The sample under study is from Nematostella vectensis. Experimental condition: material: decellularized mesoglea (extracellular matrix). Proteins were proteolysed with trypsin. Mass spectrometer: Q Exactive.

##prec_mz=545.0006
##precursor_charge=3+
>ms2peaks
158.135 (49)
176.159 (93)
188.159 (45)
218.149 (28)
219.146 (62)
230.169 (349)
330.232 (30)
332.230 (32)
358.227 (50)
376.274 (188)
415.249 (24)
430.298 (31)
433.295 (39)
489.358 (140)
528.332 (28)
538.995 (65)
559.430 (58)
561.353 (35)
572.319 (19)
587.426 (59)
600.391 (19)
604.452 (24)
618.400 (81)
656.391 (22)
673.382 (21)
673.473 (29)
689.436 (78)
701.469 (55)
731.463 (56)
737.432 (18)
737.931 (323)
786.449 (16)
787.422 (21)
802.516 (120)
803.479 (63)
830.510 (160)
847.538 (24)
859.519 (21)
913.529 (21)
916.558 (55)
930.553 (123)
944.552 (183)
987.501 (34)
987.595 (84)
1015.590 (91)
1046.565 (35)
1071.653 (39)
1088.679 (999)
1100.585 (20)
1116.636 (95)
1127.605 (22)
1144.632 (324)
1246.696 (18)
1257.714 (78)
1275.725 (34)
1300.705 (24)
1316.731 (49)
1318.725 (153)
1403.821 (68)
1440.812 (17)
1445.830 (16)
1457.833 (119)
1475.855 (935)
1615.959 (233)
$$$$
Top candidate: [TMT6plex]-K[TMT6plex]NENAEIK[TMT6plex] [99%]
Chemical formula: C63[13C]12H128N15[15N]3O21 | Mass error: -0.9 ppm | Observed mass: 1631.980 Da | Order not fixed by the main ion series: none
Fragment assignments: 230.17 cleaved tag, 376.27 y1, 489.36 y2, 539.00 p-H2O(3+), 559.43 a1, 587.43 b1, 600.39 y3-H2O, 618.40 y3, 673.47 a2, 689.44 y4, 701.47 b2, 786.45 y5-NH3, 802.52 a3, 803.48 y5, 830.51 b3, 916.56 a4, 944.55 b4, 987.60 a5, 1015.59 b5, 1046.57 y7, 1116.64 a6, 1127.61 b6-NH3, 1144.63 b6, 1257.71 b7